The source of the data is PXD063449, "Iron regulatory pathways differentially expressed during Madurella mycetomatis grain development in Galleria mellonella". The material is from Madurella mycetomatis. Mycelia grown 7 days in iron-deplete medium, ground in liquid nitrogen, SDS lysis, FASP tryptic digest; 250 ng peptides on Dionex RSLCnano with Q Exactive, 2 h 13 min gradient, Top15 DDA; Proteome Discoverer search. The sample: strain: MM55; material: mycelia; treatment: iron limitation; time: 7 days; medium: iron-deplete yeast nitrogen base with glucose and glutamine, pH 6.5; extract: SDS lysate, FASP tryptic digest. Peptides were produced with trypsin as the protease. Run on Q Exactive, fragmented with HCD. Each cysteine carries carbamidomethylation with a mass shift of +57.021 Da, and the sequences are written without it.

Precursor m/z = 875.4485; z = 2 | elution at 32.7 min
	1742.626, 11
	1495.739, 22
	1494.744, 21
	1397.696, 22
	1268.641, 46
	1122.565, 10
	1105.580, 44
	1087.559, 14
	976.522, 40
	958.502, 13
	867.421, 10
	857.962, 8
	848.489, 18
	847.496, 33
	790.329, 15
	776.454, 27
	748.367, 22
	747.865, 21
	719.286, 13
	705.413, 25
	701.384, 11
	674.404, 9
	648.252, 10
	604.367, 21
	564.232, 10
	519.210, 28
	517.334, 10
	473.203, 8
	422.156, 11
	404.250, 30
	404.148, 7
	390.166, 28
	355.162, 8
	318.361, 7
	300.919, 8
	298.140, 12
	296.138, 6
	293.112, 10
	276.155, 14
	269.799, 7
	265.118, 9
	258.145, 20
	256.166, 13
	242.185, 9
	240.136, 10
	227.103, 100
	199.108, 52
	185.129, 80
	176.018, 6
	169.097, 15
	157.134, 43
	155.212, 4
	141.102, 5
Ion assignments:
m/z 276.155: y2
m/z 404.250: y3
m/z 517.334: y4
m/z 604.367: y5
m/z 705.413: y6
m/z 776.454: y7
m/z 847.496: y8
m/z 976.522: y9
m/z 1105.580: y10
m/z 1268.641: y11
m/z 1397.696: y12
m/z 1494.744: y13
m/z 747.865: y13^2+
m/z 185.129: b2
m/z 256.166: b3
m/z 258.145: y2-H2O
m/z 1087.559: y10-H2O
m/z 157.134: a2
m/z 141.102: int AP-CO
m/z 169.097: int AP
m/z 199.108: int PE-CO
m/z 227.103: int PE
m/z 242.185: int LK
m/z 265.118: int EY-CO
m/z 293.112: int EY
m/z 298.140: int APE
m/z 390.166: int PEY
m/z 404.148: int EYE-H2O
m/z 422.156: int EYE
m/z 519.210: int PEYE
m/z 648.252: int PEYEE
m/z 719.286: int PEYEEA
m/z 748.367: y13^2+ iso1
m/z 1495.739: y13 iso1
Ranked matches:
1) ALAPEYEEAATSLKEK, probability 99%
Theoretical neutral mass: 1748.8832 Da
Mass error: -0.5 ppm
Bond coverage: 13 of 15
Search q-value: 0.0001
Neutral mass: 1748.882 Da
Order not shown by the fragments: A1-L2, E15-K16